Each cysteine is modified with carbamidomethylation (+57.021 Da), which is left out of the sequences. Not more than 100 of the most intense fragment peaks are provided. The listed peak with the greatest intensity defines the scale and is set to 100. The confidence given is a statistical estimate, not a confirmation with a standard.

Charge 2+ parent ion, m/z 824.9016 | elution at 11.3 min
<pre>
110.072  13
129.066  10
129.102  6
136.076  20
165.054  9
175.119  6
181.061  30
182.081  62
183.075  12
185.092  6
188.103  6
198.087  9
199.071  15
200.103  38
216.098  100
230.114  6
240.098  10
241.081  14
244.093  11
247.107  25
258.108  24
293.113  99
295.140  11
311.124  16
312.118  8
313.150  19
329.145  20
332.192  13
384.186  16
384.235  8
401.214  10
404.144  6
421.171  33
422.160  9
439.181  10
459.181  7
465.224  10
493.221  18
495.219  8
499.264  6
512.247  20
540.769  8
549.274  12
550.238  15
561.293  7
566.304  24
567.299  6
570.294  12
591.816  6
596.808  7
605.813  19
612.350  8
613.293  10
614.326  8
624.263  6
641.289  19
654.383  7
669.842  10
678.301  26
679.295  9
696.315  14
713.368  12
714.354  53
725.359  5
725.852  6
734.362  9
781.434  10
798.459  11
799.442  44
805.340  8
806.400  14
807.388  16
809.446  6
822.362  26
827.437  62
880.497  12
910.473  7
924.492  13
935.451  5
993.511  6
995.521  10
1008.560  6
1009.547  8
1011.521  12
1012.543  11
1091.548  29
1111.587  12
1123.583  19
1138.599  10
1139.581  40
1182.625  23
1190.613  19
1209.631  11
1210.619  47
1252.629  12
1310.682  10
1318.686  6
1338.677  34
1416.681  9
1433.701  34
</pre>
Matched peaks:
ion	m/z
y_1 +Y	182.081
y_2 +E	311.124
y_3 +Q	439.181
y_7	822.362
y_8 +I	935.451
y_9 +R	1091.548
y_10 +V	1190.613
y_11 +Q	1318.686
y_12 +N(deam)	1433.701
b_2 +SQ	216.098
b_4 +N(deam)Q	459.181
b_6 +VR	714.354
b_7 +I	827.437
b_8 +P	924.492
b_9 +S	1011.521
b_10 +Q	1139.581
b_10^2	570.294
b_11 +A	1210.619
b_11^2	605.813
b_12 +Q	1338.677
b_12^2	669.842
b_13^2 +E	734.362
y_2-H2O	293.113
y_3-H2O	421.171
y_3-NH3	422.160
y_7-NH3	805.340
y_12-NH3	1416.681
b_2-H2O	198.087
b_2-NH3	199.071
b_9-H2O	993.511
b_10-H2O^2	561.293
b_11-H2O^2	596.808
b_13-H2O^2	725.359
b_13-NH3^2	725.852
a_2	188.103
a_7	799.442
a_10	1111.587
a_11	1182.625
a_12	1310.682
internal PS	185.092
internal QA	200.103
internal QE-CO	230.114
internal QE-H2O	240.098
internal QN(deam)	244.093
internal QE	258.108
internal PSQ-H2O	295.140
internal PSQ	313.150
internal AQE	329.145
internal PSQA	384.186
internal QVR	384.235
internal N(deam)QVR	499.264
internal PSQAQ	512.247
internal PSQAQE	641.289
imm Y	136.076
Matches:
1) SQN(deam)QVRIPSQAQEY, 0.80
2) SQNQ(deam)VRIPSQAQEY, 0.20
Source protein: Semenogelin-2 (SEMG2, Q02383) | Protein positions: 386-399 | Observed mass: 1647.789 Da

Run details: The sample was taken from Homo sapiens. These are HCD spectra.